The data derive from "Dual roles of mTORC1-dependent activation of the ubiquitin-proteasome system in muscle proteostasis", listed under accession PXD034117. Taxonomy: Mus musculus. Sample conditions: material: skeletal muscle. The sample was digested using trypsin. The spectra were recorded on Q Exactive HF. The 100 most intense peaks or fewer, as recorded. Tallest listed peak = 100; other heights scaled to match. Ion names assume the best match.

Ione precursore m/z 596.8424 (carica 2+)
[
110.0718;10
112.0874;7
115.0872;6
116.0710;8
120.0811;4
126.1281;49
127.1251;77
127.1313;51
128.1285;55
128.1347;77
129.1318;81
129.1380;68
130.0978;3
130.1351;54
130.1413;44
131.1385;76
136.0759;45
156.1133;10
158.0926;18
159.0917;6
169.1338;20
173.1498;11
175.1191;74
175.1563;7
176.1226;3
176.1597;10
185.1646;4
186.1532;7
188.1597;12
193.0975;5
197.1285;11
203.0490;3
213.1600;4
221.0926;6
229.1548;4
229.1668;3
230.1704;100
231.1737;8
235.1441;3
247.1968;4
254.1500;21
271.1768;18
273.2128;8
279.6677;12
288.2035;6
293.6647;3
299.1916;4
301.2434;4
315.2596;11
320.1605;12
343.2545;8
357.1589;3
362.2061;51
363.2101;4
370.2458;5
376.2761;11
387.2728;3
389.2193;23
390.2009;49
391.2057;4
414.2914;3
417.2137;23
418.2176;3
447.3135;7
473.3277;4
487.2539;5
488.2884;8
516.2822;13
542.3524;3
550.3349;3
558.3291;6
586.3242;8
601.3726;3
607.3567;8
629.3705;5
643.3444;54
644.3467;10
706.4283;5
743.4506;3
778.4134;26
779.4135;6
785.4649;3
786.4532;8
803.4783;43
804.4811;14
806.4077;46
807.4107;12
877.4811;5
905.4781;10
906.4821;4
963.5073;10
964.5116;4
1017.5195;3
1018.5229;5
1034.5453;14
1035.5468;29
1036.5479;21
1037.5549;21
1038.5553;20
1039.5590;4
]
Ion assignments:
175.1191 → y1
288.2035 → y2
387.2728 → y3
550.3349 → y4
607.3567 → y5
706.4283 → y6
803.4783 → y7
390.2009 → b1
487.2539 → b2
586.3242 → b3
643.3444 → b4
806.4077 → b5
905.4781 → b6
158.0926 → y1-NH3
271.1768 → y2-NH3
370.2458 → y3-NH3
786.4532 → y7-NH3
362.2061 → a1
558.3291 → a3
778.4134 → a5
877.4811 → a6
169.1338 → internal PV-CO
185.1646 → internal VL-CO
193.0975 → internal GY-CO
197.1285 → internal PV
213.1600 → internal VL
221.0926 → internal GY
254.1500 → internal PVG
320.1605 → internal VGY
417.2137 → internal PVGY
516.2822 → internal PVGYV
629.3705 → internal PVGYVL
112.0874 → Imm-R-NH3
136.0759 → Imm-Y
230.1704 → intact tag
126.1281 → reporter
127.1251 → reporter
127.1313 → reporter
128.1285 → reporter
128.1347 → reporter
129.1318 → reporter
129.1380 → reporter
130.1351 → reporter
130.1413 → reporter
131.1385 → reporter
176.1226 → y1 isotope
231.1737 → intact tag isotope
363.2101 → a1 isotope
391.2057 → b1 isotope
418.2176 → internal PVGY isotope
644.3467 → b4 isotope
779.4135 → a5 isotope
804.4811 → y7 isotope
807.4107 → b5 isotope
906.4821 → b6 isotope
First choice: [+229.1629]-C[+57.0215]PVGYVLR (confident, 99%)
Mods: a TMT 6/10/11-plex tag on the N-terminus and carbamidomethylation on C1 | Formula: C51[13C]4H90N13[15N]O13S | Theoretical neutral mass: 1191.6637 Da | Mass error: +5.5 ppm | Share of listed intensity explained: 80% | Protein: Fibrillin-1 (Fbn1, Q61554) | Location: 2234-2241 | Observed mass: 1191.670 Da